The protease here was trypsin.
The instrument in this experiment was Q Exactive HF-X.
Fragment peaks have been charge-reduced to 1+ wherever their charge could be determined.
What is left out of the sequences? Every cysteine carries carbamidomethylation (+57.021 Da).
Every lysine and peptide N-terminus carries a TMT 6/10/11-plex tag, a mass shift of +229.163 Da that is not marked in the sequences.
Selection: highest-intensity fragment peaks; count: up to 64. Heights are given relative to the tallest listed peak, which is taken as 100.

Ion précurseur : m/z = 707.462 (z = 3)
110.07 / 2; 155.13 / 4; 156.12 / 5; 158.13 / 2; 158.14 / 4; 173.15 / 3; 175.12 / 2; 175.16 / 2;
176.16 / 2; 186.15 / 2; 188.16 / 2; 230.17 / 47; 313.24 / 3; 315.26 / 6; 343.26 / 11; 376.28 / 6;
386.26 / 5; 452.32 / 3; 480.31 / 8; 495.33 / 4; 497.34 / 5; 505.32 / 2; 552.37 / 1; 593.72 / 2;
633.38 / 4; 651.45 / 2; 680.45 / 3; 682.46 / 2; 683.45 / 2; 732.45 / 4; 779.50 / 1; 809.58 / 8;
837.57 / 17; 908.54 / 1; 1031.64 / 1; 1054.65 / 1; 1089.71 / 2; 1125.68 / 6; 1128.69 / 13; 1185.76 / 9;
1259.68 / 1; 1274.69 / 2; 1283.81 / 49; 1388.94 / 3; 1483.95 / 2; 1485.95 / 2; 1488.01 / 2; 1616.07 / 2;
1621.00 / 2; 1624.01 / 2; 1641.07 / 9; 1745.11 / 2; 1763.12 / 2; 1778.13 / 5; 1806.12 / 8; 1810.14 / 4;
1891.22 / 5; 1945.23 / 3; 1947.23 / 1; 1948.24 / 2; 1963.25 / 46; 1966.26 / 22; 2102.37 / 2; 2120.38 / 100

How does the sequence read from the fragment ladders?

The neutral mass of the precursor (m/z 707.462, 3+) is 2119.364 Da.

Reading from the C-terminal end, the y series starts at water plus a proton (19.018):
y1 376.28: +357.26 = K(+229.16)
y2 505.32: +129.04 = E
y3 633.38: +128.06 = Q
y4 732.45: +99.07 = V
y5 1089.71: +357.26 = K(+229.16)
y7 1283.81: +194.10 = a gap that may be G + H, or P + P (this step gives no order)
y8 1641.07: +357.26 = K(+229.16)
y9 1778.13: +137.06 = H
End of the y ladder to MH+: 342.24 = L/I with the terminal +229.16

b series from the N-terminal end, starting value H+ (1.007):
b1 343.26: +342.25 = L/I with the terminal +229.16
b2 480.31: +137.05 = H
b3 837.57: +357.26 = K(+229.16)
b ion 1388.94: +551.37 = a gap, not read here
b ion 1488.01: +99.07 = V
b ion 1616.07: +128.06 = Q
b ion 1745.11: +129.04 = E
Remainder from the last b ion to MH+ minus water: 357.25 = K(+229.16)

From these steps alone: LHK[194.10]KVQEK. L stands for leucine or isoleucine, which have the same mass.

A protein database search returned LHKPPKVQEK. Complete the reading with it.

194.10 = PP (calculated 194.106)
The peptide's calculated mass is 2119.365 Da.

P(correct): 0.99
Identified fragments:
* 376.28 = y1
* 505.32 = y2
* 633.38 = y3
* 732.45 = y4
* 1089.71 = y5
* 1283.81 = y7
* 1641.07 = y8
* 1778.13 = y9
* 343.26 = b1
* 480.31 = b2
* 837.57 = b3
* 1388.94 = b6
* 1488.01 = b7
* 1616.07 = b8
* 1745.11 = b9
* 315.26 = a1
* 452.32 = a2
* 809.58 = a3
* 2120.38 = precursor
* 552.37 = internal KPP
* 651.45 = internal PPKV
* 779.50 = internal PPKVQ
* 908.54 = internal PPKVQE
* 110.07 = immonium H
* 230.17 = intact tag